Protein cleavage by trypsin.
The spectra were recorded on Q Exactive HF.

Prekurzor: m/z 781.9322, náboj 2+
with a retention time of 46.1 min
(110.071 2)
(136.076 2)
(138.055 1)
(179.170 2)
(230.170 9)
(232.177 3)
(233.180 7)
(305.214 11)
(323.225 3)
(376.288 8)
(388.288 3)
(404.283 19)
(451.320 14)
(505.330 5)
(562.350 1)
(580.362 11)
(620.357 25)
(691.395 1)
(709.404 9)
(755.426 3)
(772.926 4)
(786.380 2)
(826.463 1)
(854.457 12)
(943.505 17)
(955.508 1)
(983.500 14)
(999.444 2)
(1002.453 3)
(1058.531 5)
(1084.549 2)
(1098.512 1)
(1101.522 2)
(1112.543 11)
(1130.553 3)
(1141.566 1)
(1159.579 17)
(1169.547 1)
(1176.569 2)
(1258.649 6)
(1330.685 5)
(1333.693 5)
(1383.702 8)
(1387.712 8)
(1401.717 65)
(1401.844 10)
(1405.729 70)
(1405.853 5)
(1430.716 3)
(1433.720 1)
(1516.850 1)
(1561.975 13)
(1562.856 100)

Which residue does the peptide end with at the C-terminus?
Lysine, symbol K.

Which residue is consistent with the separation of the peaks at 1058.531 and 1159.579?
The gap amounts to 101.048; the matching residue is threonine (T) at residue mass 101.048.

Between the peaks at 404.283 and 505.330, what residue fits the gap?
The gap equals 101.047 and corresponds to threonine (T), which has a residue mass of 101.048.

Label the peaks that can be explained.
136.076: Y immonium; 305.214: intact tag; 376.288: a1; 404.283: b1; 451.320: y1; 505.330: b2; 562.350: y2-H2O; 580.362: y2; 620.357: b3; 691.395: y3-H2O; 709.404: y3; 772.926: prec-H2O++; 826.463: a5; 854.457: b5; 943.505: y5; 955.508: a6; 983.500: b6; 1058.531: y6; 1084.549: a7; 1112.543: b7; 1141.566: y7-H2O; 1159.579: y7; 1562.856: prec

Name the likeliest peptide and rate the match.
(tmtpro)-VTDYAEEK(tmtpro) [99%]

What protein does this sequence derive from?
Huntingtin interacting protein K (Hypk, A0ABK0LRE4), residues 46 to 53.

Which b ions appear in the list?
b1, b2, b3, b5, b6 and b7.

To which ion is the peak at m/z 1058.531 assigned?
Ion y6 is the peak at m/z 1058.531: the last 6 residues (DYAEEK), charge 1+.